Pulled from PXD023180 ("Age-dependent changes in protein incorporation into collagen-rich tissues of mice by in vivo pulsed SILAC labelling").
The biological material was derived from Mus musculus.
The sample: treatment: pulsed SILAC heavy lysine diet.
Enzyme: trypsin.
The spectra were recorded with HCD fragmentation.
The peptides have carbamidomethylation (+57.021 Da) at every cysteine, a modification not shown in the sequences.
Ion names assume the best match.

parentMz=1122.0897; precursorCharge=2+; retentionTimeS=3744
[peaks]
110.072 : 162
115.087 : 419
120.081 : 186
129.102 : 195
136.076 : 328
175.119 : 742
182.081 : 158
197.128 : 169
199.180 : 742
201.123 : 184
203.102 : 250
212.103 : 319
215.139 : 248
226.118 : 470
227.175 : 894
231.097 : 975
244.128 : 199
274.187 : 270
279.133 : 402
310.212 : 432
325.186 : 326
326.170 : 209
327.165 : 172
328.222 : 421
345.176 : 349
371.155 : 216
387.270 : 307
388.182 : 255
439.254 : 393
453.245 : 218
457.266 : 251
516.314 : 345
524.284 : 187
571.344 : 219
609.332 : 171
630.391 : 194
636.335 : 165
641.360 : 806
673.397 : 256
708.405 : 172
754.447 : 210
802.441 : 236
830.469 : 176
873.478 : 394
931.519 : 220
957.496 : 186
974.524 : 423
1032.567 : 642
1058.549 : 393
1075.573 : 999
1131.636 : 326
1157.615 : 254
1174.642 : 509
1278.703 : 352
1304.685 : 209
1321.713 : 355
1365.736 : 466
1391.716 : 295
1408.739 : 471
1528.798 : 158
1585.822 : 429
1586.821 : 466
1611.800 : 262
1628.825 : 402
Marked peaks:
- y1, 175.119
- y2, 274.187
- y3, 387.270
- y4, 516.314
- y5, 673.397
- y6, 802.441
- y7, 873.478
- y8, 974.524
- y9, 1075.573
- b2, 227.175
- b3, 328.222
- b4, 457.266
- y8-NH3, 957.496
- y9-NH3, 1058.549
- b3-H2O, 310.212
- b4-H2O, 439.254
- a2, 199.180
- F immonium, 120.081
- Y immonium, 136.076
Top hit: ILTERGYSFTTTAER(cit)EIVR
Match confidence: 85%
Alternatives: something unlisted, 15%
Theoretical neutral mass: 2242.1594 Da
Precursor mass error: +2.4 ppm
Matched intensity: 37%
Bonds covered: 12 of 18
Measured neutral mass: 2242.165 Da
Order not shown by the fragments: R5-T10